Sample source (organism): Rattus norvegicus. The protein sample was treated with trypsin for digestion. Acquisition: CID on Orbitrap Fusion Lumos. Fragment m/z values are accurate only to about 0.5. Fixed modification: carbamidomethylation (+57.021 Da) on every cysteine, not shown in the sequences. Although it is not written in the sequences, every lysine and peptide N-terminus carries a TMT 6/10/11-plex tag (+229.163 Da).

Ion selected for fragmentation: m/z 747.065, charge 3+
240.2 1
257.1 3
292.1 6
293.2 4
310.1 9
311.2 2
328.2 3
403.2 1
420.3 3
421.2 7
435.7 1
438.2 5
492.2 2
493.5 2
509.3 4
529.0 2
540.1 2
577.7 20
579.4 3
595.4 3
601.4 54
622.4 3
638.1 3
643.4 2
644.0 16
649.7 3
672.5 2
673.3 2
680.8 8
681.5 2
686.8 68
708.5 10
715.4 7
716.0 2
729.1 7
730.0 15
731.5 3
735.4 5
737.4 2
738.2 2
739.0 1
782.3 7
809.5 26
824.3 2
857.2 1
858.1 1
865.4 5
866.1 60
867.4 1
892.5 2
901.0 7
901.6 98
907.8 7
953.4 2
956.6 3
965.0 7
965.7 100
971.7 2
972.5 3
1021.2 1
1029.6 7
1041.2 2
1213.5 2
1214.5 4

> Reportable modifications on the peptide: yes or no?
The answer is no.

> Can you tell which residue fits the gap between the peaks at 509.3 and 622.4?
The gap comes to 113.1. The residue that fits is leucine or isoleucine (L/I), residue mass 113.1.

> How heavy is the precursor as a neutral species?
Neutral mass: 2238.173 Da; formula: (m/z − 1.00728) × 3.

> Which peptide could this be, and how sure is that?
LAKVDATEESDLAQQY - firm, 99%

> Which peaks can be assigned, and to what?
y2-H2O = 292.1 | y2 = 310.1 | y3-H2O = 420.3 | y3-NH3 = 421.2 | y3 = 438.2 | b5 2+ = 493.5 | y4 = 509.3 | b7 2+ = 579.4 | y5 = 622.4 | b8 2+ = 644.0 | b9 2+ = 708.5 | b11 2+ = 809.5 | b12 2+ = 866.1 | b13 2+ = 901.6 | y8 = 953.4 | b14 2+ = 965.7 | b15 2+ = 1029.6

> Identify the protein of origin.
Protein disulfide-isomerase (P4hb, P04785), residues 81 to 96.

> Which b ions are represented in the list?
b5, b7, b8, b9, b11, b12, b13, b14 and b15.